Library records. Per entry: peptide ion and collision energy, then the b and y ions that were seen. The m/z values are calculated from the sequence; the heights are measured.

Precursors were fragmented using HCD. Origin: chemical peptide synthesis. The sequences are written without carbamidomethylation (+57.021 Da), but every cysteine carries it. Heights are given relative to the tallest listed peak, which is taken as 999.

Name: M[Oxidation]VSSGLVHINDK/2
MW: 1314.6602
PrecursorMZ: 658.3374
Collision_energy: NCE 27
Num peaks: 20
147.1128 86 y1
247.1111 514 b2
262.1397 86 y2
334.1431 228 b3
376.1827 257 y3
421.1751 57 b4
489.2667 114 y4
535.2855 114 y10(2+)
591.2807 86 b6
626.3256 999 y5
690.3491 57 b7
725.3940 171 y6
827.4080 114 b8
838.4781 29 y7
895.4996 285 y8
940.4921 86 b9
982.5316 285 y9
1054.5350 57 b10
1069.5636 799 y10
1169.5619 57 b11

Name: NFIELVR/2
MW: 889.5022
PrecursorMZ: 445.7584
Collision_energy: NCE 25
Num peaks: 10
175.1190 70 y1
262.1186 310 b2
274.1874 70 y2
315.2027 30 y5(2+)
375.2027 130 b3
387.2714 160 y3
388.7369 40 y6(2+)
516.3140 739 y4
629.3981 999 y5
776.4665 40 y6

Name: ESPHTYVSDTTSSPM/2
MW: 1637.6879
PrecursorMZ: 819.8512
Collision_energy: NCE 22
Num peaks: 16
247.1111 999 y2
334.1431 120 y3
421.1751 20 y4
522.2228 10 y5
609.7673 20 b11(2+)
696.7993 20 b13(2+)
711.8139 20 y13(2+)
715.3046 20 b6
814.3730 50 b7
825.3295 20 y8
901.4050 10 b8
1016.4319 20 b9
1117.4796 20 b10
1218.5273 40 b11
1305.5593 50 b12
1392.5914 210 b13